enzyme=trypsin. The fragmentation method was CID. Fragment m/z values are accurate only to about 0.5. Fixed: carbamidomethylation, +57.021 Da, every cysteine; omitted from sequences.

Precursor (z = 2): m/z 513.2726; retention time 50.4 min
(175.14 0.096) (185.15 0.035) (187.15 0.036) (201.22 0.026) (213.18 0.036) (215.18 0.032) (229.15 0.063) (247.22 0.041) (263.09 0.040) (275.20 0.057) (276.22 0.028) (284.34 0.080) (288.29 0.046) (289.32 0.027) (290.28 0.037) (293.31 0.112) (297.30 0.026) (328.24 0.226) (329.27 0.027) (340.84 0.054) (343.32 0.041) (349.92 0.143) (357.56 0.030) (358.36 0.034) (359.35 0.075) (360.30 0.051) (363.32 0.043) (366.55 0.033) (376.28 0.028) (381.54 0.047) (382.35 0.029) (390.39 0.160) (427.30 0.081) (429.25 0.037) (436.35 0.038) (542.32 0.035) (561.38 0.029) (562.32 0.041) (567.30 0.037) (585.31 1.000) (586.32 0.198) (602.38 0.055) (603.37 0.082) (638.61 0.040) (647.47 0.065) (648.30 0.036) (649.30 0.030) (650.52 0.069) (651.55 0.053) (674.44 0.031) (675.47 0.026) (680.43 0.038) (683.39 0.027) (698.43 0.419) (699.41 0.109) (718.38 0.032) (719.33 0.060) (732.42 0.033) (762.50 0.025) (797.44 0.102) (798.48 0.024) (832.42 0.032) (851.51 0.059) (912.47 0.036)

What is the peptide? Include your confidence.
LDVLTGHDR
Match probability: 99%

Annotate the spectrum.
175.14 [y1 +R], 290.28 [y2 +D], 427.30 [y3 +H], 585.31 [y5 +TG], 293.31 [y5^2], 698.43 [y6 +L], 349.92 [y6^2], 797.44 [y7 +V], 912.47 [y8 +D], 229.15 [b2 +LD], 328.24 [b3 +V], 542.32 [b5 +LT], 851.51 [b8 +GHD], 567.30 [y5-H2O], 284.34 [y5-H2O^2], 680.43 [y6-H2O], 390.39 [y7-H2O^2], 718.38 [b7-H2O], 201.22 [a2], 586.32 [y5 M+1], 699.41 [y6 M+1], 798.48 [y7 M+1]

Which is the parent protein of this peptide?
Adenylosuccinate synthetase (purA, Q6MN06, Bdellovibrio bacteriovorus), residues 334 to 342.

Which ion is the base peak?
The ion observed at m/z 585.31 is y5. It represents the last 5 residues (TGHDR), charge 1+.